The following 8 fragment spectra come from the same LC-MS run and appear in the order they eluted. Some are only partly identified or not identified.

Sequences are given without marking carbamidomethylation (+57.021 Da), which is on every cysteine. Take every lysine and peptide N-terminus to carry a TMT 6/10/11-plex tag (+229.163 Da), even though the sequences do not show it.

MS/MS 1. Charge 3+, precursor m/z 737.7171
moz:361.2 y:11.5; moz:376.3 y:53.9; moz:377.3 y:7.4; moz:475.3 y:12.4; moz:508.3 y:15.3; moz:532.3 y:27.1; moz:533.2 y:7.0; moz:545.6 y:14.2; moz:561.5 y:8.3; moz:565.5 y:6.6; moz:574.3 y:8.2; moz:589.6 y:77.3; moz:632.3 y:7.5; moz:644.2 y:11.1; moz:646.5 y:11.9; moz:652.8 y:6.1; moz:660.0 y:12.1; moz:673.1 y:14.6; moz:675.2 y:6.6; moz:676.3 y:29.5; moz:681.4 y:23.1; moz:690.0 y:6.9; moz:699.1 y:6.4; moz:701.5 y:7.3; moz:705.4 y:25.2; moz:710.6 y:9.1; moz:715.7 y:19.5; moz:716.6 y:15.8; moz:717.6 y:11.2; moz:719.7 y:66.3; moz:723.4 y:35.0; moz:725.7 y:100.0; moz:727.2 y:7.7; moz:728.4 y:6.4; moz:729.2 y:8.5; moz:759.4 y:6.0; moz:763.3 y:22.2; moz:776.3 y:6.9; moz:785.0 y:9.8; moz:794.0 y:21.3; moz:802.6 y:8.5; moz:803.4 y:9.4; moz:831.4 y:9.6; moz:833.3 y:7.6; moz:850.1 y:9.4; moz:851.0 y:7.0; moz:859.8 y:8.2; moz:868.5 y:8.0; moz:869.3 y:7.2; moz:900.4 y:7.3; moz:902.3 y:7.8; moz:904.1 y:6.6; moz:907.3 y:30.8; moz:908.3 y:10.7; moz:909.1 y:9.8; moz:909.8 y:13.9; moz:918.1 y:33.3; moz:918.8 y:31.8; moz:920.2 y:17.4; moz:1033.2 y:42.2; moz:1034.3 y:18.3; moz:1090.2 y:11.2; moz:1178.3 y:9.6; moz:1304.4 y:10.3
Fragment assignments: 376.3 = y1 +K, 1178.3 = y8, 589.6 = y8 2+, 646.5 = y9 2+ +L, 675.2 = y10 2+ +G, 710.6 = y11 2+ +A, 574.3 = b4, 361.2 = b5 2+ +M[+15.9949], 920.2 = b8 +AAG, 1033.2 = b9 +L, 725.7 = b13 2+, 918.1 = b16 2+ +CIL, 902.3 = b8-H2O, 508.3 = b9-H2O 2+, 377.3 = y1 isotope, 1034.3 = b9 isotope
Proposed sequence: GSEAM[+15.9949]AAGLCAGQCILK (tentative)
Precursor neutral mass: 2210.129 Da

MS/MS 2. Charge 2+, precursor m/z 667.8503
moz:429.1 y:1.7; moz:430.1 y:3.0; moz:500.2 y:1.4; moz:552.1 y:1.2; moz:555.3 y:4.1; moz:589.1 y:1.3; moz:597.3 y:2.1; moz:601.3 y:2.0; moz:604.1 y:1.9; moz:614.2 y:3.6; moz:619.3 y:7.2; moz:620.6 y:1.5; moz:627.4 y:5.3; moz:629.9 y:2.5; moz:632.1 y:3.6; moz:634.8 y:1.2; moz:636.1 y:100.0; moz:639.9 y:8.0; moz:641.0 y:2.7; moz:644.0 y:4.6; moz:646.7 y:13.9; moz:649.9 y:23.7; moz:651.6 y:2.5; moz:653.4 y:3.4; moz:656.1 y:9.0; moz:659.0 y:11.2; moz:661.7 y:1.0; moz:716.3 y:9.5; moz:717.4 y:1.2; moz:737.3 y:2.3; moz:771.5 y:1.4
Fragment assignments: 619.3 = y5, 716.3 = b5, 659.0 = precursor-H2O 2+, 717.4 = b5 isotope
Proposed sequence: NGVTDLSM[+15.9949]PR (leaning)
Precursor neutral mass: 1333.686 Da

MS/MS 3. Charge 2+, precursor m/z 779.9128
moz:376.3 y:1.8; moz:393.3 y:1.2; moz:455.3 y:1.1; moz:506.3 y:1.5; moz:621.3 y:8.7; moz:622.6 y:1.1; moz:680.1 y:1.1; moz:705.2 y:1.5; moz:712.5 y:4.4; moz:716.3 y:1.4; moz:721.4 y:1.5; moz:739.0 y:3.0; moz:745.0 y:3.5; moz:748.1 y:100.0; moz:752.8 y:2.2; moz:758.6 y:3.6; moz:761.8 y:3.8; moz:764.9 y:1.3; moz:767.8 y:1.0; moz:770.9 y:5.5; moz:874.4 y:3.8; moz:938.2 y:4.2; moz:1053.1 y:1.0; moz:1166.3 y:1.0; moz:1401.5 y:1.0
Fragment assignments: 376.3 = y1 +K, 938.2 = y6, 506.3 = b2 +YL, 621.3 = b3 +D, 770.9 = precursor-H2O 2+
Proposed sequence: YLDSAM[+15.9949]QEK (fairly confident)
Bond coverage: 3 of 8; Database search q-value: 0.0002; Precursor neutral mass: 1557.811 Da

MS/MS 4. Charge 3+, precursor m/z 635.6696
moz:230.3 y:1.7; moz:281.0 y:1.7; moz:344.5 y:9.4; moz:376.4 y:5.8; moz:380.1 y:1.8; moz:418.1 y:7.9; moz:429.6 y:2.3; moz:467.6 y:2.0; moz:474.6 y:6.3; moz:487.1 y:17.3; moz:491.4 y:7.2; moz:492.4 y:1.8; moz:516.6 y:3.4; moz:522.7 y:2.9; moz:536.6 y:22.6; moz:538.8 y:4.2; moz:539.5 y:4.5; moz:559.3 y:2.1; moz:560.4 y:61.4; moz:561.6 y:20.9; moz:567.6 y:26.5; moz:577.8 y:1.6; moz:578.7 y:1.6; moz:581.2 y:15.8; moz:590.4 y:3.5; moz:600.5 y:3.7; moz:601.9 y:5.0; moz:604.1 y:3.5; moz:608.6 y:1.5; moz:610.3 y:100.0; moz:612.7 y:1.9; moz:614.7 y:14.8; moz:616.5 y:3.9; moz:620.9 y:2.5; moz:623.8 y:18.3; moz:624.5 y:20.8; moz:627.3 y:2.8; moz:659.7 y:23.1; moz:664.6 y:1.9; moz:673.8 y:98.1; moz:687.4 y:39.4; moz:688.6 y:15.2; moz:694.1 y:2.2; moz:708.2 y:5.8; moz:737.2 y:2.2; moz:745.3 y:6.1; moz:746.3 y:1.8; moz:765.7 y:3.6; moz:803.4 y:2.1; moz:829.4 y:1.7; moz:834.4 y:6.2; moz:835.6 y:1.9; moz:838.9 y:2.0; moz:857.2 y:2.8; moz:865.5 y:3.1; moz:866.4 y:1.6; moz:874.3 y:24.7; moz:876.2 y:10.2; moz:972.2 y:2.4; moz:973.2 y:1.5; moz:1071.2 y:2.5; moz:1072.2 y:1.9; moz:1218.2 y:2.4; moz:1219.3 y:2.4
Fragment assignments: 376.4 = y1 +K, 491.4 = y2 +D, 590.4 = y3 +V, 687.4 = y4 +P, 834.4 = y5 +M[+15.9949], 418.1 = y5 2+, 429.6 = b6 2+, 487.1 = b7 2+ +D, 536.6 = b8 2+ +V, 610.3 = b9 2+ +M[+15.9949], 708.2 = b11 2+ +PV, 765.7 = b12 2+ +D, 344.5 = y4 2+ or b1, 492.4 = y2 isotope, 688.6 = y4 isotope, 835.6 = y5 isotope
Proposed sequence: NHGGYVDVM[+15.9949]PVDK (confident)
Bond coverage: 7 of 12; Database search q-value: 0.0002; Precursor neutral mass: 1903.987 Da

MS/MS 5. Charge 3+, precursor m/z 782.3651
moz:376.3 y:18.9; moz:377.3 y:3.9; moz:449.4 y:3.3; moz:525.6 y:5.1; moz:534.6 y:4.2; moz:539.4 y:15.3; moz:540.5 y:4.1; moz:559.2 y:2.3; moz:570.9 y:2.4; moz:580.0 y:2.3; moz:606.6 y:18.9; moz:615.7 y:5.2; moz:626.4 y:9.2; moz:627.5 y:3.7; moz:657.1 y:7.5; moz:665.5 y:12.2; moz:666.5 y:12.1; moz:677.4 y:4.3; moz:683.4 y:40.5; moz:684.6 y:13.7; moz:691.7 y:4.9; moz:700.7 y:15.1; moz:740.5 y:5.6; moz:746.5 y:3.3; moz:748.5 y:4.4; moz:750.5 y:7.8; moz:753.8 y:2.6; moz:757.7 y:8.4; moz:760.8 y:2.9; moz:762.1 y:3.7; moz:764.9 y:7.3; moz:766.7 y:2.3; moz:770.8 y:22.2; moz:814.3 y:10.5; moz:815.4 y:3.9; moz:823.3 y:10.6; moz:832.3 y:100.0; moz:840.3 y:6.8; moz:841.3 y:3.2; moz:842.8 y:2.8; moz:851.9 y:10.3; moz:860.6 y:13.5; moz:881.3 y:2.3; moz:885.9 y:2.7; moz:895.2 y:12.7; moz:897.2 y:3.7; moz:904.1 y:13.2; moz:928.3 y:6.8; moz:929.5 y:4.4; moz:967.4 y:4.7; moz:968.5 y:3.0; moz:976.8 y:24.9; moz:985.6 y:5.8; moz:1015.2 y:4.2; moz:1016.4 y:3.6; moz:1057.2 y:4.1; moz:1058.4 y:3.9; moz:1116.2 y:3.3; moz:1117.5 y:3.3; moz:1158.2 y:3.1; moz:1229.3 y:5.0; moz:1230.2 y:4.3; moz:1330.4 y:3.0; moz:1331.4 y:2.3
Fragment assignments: 376.3 = y1 +K, 539.4 = y2 +Y, 626.4 = y3 +S, 683.4 = y4 +G, 814.3 = y5 +M, 1015.2 = y17 2+, 677.4 = b5, 832.3 = b14 2+, 860.6 = b15 2+ +G, 904.1 = b16 2+ +S, 985.6 = b17 2+ +Y, 606.6 = b10-H2O 2+, 895.2 = b16-H2O 2+, 665.5 = y4-H2O or b11 2+, 976.8 = b17-H2O 2+ or b17-NH3 2+, 377.3 = y1 isotope, 540.5 = y2 isotope, 627.5 = y3 isotope, 684.6 = y4 isotope, 815.4 = y5 isotope
Proposed sequence: SDSGTYGCTATSNMGSYK (confident)
Bond coverage: 7 of 17; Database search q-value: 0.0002; Precursor neutral mass: 2344.073 Da

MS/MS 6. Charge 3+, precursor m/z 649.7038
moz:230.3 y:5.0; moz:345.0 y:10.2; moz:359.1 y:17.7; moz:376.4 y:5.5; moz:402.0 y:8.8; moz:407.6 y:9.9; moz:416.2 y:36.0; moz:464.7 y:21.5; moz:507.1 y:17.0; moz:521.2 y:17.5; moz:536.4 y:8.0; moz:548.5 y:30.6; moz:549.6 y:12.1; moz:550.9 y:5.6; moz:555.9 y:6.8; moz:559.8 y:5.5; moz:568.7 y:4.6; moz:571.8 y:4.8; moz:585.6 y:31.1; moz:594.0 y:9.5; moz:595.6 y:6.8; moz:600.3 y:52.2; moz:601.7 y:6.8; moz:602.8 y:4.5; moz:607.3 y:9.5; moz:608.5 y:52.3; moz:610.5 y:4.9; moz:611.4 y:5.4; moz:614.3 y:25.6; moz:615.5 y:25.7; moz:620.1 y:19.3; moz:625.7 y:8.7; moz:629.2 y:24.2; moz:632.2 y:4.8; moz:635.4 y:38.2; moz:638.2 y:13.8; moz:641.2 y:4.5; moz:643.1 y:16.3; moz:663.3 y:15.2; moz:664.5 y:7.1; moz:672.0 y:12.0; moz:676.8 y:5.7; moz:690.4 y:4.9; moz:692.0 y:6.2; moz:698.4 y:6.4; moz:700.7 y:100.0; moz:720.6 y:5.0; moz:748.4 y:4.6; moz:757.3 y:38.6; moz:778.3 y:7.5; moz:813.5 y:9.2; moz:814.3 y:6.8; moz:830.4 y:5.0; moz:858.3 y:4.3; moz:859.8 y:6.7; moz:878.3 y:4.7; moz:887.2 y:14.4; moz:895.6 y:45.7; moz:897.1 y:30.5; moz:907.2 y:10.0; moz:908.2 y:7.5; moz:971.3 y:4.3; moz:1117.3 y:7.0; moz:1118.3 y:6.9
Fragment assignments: 548.5 = y4, 663.3 = y5 +D, 778.3 = y6 +D, 907.2 = y7 +E, 359.1 = b2 2+ +KE, 830.4 = b3 +N, 416.2 = b3 2+, 464.7 = b4 2+ +P, 521.2 = b5 2+ +I, 585.6 = b6 2+ +E, 643.1 = b7 2+ +D, 700.7 = b8 2+ +D, 757.3 = b9 2+ +L, 887.2 = b11 2+ +IF, 672.0 = y11-H2O 2+, 698.4 = b2-H2O, 813.5 = b10 2+ or b3-NH3, 549.6 = y4 isotope
Proposed sequence: KENPIEDDLIFR (confident)
Bond coverage: 9 of 11; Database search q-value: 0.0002; Precursor neutral mass: 1946.090 Da

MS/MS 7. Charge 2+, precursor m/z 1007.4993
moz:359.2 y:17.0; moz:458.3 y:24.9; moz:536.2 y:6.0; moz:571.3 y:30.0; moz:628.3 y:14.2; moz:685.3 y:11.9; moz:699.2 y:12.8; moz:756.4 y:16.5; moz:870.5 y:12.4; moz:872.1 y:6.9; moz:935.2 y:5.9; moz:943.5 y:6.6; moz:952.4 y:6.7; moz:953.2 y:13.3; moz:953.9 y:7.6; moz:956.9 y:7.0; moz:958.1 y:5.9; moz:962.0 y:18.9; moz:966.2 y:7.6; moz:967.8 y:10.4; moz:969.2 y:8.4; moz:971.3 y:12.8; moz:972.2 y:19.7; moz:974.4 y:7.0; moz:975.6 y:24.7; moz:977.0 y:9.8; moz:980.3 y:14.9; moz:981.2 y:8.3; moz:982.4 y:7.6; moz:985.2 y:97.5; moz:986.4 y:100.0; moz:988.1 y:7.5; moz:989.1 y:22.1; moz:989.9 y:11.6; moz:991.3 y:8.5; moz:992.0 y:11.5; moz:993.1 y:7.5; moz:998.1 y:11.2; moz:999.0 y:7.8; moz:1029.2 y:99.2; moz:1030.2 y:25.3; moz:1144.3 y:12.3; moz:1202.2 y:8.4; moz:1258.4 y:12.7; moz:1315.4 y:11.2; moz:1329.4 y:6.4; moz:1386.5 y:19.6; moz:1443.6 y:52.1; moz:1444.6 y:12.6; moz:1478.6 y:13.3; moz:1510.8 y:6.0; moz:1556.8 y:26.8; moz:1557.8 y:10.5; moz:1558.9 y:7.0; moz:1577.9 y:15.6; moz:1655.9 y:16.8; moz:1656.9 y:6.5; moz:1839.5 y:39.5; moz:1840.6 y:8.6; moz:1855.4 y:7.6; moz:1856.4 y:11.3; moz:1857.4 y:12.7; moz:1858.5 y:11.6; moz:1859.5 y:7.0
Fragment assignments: 536.2 = y4, 699.2 = y5 +Y, 972.2 = y7 +CL, 1029.2 = y8 +G, 1144.3 = y9 +D, 1258.4 = y10 +N, 1329.4 = y11 +A, 1386.5 = y12 +G, 1443.6 = y13 +G, 1556.8 = y14 +L, 1655.9 = y15 +V, 359.2 = b1 +E, 458.3 = b2 +V, 571.3 = b3 +L, 628.3 = b4 +G, 685.3 = b5 +G, 756.4 = b6 +A, 870.5 = b7 +N, 985.2 = b8 +D, 1202.2 = b10 +GC, 1315.4 = b11 +L, 1478.6 = b12 +Y, 1577.9 = b13 +V, 1839.5 = b15 +FD, 1030.2 = y8 isotope, 1444.6 = y13 isotope, 1557.8 = y14 isotope, 1656.9 = y15 isotope, 1840.6 = b15 isotope
Proposed sequence: EVLGGANDGCLYVFDR (confident)
Bond coverage: 14 of 15; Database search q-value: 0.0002; Precursor neutral mass: 2012.984 Da

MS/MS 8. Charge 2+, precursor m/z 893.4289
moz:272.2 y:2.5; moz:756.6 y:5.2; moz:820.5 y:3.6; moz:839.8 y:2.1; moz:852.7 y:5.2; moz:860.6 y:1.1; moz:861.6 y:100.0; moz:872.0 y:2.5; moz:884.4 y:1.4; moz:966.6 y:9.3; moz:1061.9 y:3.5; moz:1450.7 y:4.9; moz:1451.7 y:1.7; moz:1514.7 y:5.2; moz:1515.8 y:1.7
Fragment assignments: 272.2 = y2 +PR, 966.6 = y7, 820.5 = b5, 1514.7 = b10, 1515.8 = b10 isotope
Proposed sequence: TLNM[+15.9949]DMFTWEPR (tentative)
Precursor neutral mass: 1784.843 Da

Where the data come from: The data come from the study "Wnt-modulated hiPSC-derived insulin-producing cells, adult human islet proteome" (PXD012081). Sample organism: Homo sapiens. Sample details: run type: fraction series; material: hiPSC-derived pancreatic endocrine cells and adult pancreatic islets (mixed in TMT pool); extract: basic pH reversed-phase peptide fraction. Enzyme used for proteolysis: trypsin. The measurements used Orbitrap Fusion as the mass spectrometer and CID for fragmentation. MS2 resolution: low (0.5 m/z tolerance).